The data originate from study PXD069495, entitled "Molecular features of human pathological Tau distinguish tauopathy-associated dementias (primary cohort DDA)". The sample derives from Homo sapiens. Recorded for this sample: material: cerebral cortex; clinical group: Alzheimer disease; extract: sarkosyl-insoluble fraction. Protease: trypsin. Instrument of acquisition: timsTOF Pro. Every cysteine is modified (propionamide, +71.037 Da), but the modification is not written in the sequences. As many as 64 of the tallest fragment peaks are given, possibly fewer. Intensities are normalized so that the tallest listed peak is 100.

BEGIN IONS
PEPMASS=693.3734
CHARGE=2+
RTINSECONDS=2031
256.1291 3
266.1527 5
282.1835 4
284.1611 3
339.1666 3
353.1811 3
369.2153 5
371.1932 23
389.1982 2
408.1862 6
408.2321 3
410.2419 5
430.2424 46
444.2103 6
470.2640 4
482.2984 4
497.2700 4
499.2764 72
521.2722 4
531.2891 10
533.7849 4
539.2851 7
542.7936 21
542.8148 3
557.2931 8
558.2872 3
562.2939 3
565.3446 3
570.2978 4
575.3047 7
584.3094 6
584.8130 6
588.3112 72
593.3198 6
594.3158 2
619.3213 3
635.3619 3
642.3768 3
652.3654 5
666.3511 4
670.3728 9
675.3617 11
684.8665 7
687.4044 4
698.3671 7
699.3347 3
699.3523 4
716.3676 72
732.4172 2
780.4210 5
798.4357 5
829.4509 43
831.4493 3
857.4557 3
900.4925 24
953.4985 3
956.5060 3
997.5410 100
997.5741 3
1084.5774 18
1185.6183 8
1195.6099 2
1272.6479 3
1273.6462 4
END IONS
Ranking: {"LSTSPALQGTPASR": "99%"}
PTMs: none; Explained intensity: 85%; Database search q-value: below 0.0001; Protein: Neurochondrin (NCDN, Q9UBB6); Organism: Homo sapiens; Specificity: one end was not made by the enzyme; Order not fixed by the main ion series: P11-R14
Peak labels: 256.1291 [int(SPA)], 282.1835 [int(PAL)], 284.1611 [b3-H2O+], 369.2153 [int(SPAL)], 371.1932 [b4-H2O+], 389.1982 [b4+], 410.2419 [int(PALQ)], 430.2424 [y4+], 499.2764 [y10++], 531.2891 [y5+], 533.7849 [y11-H2O++], 539.2851 [b6-H2O+], 542.7936 [y11++], 557.2931 [b6+], 570.2978 [y6-H2O+], 584.3094 [y12-H2O++], 584.8130 [y12-H2O++ iso1], 588.3112 [y6+], 593.3198 [y12++], 652.3654 [b7-H2O+], 670.3728 [b7+], 684.8665 [prec-NH3++], 698.3671 [y7-H2O+], 699.3347 [y7-NH3+], 716.3676 [y7+], 780.4210 [b8-H2O+], 798.4357 [b8+], 829.4509 [y8+], 900.4925 [y9+], 956.5060 [b10+], 997.5410 [y10+], 1084.5774 [y11+], 1185.6183 [y12+], 1272.6479 [y13+], 1273.6462 [y13+ iso1]